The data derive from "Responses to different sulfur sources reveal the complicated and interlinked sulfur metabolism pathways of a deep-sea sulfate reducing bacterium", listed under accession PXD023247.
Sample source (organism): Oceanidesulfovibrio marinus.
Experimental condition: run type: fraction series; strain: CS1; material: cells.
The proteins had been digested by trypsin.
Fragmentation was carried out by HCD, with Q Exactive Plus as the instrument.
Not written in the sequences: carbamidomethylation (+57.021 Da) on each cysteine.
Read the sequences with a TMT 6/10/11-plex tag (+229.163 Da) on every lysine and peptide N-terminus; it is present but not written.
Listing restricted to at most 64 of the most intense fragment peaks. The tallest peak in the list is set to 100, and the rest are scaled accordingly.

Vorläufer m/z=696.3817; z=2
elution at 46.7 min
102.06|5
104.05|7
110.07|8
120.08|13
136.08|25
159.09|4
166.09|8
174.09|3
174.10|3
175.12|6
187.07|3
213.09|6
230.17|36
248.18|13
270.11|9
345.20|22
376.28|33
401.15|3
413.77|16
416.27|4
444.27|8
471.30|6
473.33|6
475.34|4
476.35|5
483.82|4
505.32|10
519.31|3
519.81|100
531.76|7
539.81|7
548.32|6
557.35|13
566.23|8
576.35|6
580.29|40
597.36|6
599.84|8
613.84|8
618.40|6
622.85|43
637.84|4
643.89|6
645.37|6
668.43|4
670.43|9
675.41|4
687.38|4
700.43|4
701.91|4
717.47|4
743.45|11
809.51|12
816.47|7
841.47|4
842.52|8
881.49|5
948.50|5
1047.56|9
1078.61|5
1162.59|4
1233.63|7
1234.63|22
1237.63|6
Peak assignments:
| m/z | ion |
|---|---|
| 166.09 | y(1) +F |
| 566.23 | y(5) |
| 948.50 | y(8) +LIR |
| 1047.56 | y(9) +V |
| 345.20 | b(1) +D |
| 444.27 | b(2) +V |
| 557.35 | b(3) +L |
| 670.43 | b(4) +I |
| 413.77 | b(5)++ +R |
| 519.81 | b(7)++ +PD |
| 548.32 | b(8)++ +G |
| 613.84 | b(9)++ +M |
| 809.51 | b(5)-NH3 |
| 1078.61 | b(8)-NH3 |
| 539.81 | b(8)-NH3++ |
| 416.27 | a(2) |
| 687.38 | precursor-H2O++ |
| 270.11 | internal PDG |
| 401.15 | internal PDGM |
| 104.05 | Imm-M |
| 120.08 | Imm-F |
| 230.17 | tag ion |
Candidate peptides:
- DVLIRPDGMF, probability 99%
Formula: C60[13C]4H103N14[15N]O17S
Theoretical neutral mass: 1390.7482 Da
Error: +0.5 ppm
Explained intensity: 45%
Backbone bonds with an ion: 8 of 9
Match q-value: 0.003
Source protein: Polysaccharide export protein (DQK91_20355, A0A6P1ZE79)
Order not fixed by the main ion series: P6-D7